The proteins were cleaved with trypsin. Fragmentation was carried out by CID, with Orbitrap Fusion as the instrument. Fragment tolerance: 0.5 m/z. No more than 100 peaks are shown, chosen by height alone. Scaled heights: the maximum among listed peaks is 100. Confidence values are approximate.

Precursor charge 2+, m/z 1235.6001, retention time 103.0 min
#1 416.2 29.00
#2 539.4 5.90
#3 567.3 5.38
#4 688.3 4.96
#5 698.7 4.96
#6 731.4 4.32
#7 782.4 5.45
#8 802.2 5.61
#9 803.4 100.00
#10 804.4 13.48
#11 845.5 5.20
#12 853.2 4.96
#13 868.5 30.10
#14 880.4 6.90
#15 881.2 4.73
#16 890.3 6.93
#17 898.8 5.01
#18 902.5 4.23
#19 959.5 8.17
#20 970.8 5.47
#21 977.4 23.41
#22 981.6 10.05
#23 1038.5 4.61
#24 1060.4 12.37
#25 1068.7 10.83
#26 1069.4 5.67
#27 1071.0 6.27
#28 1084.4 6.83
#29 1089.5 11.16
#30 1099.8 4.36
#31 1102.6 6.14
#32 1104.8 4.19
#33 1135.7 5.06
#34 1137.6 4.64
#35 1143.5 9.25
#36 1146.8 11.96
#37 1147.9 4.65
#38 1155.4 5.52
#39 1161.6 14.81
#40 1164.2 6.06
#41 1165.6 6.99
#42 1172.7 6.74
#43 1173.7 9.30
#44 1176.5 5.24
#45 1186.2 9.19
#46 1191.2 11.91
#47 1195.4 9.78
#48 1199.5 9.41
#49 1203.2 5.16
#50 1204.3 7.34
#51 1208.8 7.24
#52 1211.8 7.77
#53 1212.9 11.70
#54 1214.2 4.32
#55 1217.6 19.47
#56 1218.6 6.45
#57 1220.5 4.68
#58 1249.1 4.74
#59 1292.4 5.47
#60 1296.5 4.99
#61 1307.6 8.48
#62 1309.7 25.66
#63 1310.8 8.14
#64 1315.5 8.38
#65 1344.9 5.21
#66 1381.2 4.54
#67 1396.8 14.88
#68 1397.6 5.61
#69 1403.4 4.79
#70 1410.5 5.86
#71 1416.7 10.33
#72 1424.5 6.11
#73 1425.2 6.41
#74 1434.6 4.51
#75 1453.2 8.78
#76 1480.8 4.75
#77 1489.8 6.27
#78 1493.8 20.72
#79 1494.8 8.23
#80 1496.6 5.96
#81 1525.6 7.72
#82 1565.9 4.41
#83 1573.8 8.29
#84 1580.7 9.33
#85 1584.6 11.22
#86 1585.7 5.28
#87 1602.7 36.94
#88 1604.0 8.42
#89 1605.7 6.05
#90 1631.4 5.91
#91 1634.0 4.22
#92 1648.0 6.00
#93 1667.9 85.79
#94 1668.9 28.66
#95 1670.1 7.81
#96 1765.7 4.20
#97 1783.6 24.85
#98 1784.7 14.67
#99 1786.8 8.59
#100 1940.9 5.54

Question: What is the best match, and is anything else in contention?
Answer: [+229.1629]-ADGGTGDSSPSPGSSLPSPLSDPR (99%)

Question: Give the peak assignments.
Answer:
416.2,b2
688.3,b6
803.4,b7
804.4,b7 isotope
868.5,y8
890.3,b8
959.5,b9-H2O
977.4,b9
981.6,y9
1068.7,y10
1137.6,y11-H2O
1143.5,b11-H2O
1161.6,b11
1212.9,y12
1309.7,y13
1310.8,y13 isotope
1315.5,b13
1396.8,y14
1397.6,y14 isotope
1489.8,b15
1493.8,y15
1494.8,y15 isotope
1580.7,y16
1602.7,b16
1667.9,y17
1668.9,y17 isotope
1786.8,b18
1940.9,y20

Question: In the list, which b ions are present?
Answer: b2, b6, b7, b8, b9, b11, b13, b15, b16 and b18.